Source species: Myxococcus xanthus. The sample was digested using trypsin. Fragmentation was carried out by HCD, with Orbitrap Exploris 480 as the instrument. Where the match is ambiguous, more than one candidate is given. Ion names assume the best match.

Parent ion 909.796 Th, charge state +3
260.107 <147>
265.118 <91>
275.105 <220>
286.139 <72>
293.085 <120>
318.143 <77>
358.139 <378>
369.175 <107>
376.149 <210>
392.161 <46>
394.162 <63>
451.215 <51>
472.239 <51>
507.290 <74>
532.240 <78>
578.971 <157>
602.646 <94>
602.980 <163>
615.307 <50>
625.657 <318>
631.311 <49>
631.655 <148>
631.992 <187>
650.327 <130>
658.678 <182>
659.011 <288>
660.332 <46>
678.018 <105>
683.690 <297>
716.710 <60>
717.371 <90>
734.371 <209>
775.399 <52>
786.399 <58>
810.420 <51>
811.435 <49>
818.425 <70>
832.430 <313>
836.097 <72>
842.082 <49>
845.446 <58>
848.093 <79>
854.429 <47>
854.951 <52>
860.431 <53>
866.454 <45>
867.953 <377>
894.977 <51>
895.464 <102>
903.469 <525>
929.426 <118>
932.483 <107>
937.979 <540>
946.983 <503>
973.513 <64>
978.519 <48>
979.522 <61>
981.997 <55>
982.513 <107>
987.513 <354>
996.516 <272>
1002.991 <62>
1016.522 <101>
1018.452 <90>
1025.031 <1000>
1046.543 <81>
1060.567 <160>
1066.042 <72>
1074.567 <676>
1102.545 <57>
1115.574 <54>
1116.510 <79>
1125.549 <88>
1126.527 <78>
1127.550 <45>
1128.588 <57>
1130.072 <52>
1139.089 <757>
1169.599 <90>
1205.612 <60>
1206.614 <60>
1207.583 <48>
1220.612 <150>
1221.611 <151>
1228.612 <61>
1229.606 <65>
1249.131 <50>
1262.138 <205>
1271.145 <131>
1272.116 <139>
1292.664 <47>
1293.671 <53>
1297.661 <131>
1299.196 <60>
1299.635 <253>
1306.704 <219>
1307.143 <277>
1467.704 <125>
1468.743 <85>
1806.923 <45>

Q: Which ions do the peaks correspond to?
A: 265.118 -> internal-YT; 286.139 -> internal-GVE; 376.149 -> internal-EYT-H2O; 394.162 -> internal-EYT; 451.215 -> y4; 507.290 -> internal-PAPVAA; 650.327 -> b13^2; 734.371 -> b15^2; 832.430 -> b17^2; 845.446 -> y18-H2O^2; 854.429 -> y18^2; 867.953 -> b18^2; 903.469 -> b19^2; 937.979 -> b20-H2O^2; 946.983 -> b20^2; 987.513 -> b21-H2O^2; 996.516 -> b21^2; 1016.522 -> b22-NH3^2; 1025.031 -> b22^2; 1066.042 -> b23-NH3^2; 1074.567 -> b23^2; 1130.072 -> y23^2; 1139.089 -> b24^2; 1220.612 -> b25^2; 1228.612 -> b12; 1229.606 -> b12 13C; 1262.138 -> b26-H2O^2; 1271.145 -> b26^2; 1297.661 -> b27-H2O^2; 1299.635 -> b13

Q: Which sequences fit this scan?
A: GQGPETTIVHHAAPAPVAASVGVEYTAP
Est. probability: 99%

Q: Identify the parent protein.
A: Biotin carboxyl carrier protein of acetyl-CoA carboxylase (accB, A0A7Y4IGU8), residues 65 to 92.

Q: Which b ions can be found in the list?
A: b12, b13, b15, b17, b18, b19, b20, b21, b22, b23, b24, b25 and b26.